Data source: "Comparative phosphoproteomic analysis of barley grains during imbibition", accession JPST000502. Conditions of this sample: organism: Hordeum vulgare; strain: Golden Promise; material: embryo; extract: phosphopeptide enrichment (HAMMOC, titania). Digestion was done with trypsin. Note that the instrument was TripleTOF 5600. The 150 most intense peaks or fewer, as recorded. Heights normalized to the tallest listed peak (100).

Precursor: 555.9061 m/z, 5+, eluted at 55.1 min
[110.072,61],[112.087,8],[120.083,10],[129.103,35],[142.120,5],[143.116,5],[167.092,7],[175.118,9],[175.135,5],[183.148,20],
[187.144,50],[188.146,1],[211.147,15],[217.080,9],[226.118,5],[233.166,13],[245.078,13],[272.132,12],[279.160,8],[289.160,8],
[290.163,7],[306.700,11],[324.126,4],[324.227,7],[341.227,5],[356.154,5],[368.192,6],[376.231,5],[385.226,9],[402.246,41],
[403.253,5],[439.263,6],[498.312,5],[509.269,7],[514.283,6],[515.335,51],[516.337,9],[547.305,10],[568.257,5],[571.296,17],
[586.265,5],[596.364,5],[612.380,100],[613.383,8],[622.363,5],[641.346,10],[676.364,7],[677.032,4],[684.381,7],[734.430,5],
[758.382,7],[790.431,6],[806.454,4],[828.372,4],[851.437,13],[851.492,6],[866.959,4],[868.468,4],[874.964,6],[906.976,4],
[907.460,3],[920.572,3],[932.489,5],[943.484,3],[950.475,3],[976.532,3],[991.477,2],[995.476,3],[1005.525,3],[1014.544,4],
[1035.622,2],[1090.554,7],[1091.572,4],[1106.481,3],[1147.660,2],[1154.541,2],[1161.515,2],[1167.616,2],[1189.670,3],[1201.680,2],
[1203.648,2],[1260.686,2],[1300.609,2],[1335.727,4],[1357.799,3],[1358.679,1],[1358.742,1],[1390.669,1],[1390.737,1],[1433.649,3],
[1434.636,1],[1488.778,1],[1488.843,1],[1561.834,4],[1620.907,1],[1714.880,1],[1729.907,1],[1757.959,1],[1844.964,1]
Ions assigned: {"175.118": "y1", "289.160": "y2", "402.246": "y3", "515.335": "y4", "612.380": "y5", "306.700": "y5++", "806.454": "y7", "1147.660": "y10", "1357.799": "y12", "991.477": "b9", "758.382": "b13++", "676.364": "b18+++", "272.132": "y2-NH3", "385.226": "y3-NH3", "498.312": "y4-NH3", "509.269": "y9-NH3++", "622.363": "y11-NH3++", "976.532": "b17-H2O++", "1005.525": "b18-NH3++", "187.144": "a2", "217.080": "int. DE-CO", "245.078": "int. DE", "324.227": "int. PLL", "110.072": "immonium H", "112.087": "immonium R-NH3", "188.146": "a2 isotope", "403.253": "y3 isotope", "516.337": "y4 isotope", "613.383": "y5 isotope"}
Plausible peptides:
- TLKDEVASM(ox)DRRPLLDLGHPLLNR, probability 90%
Modifications: oxidation on M9; Mass error: +2.9 ppm; Bond coverage: 11 of 23; Measured neutral mass: 2774.494 Da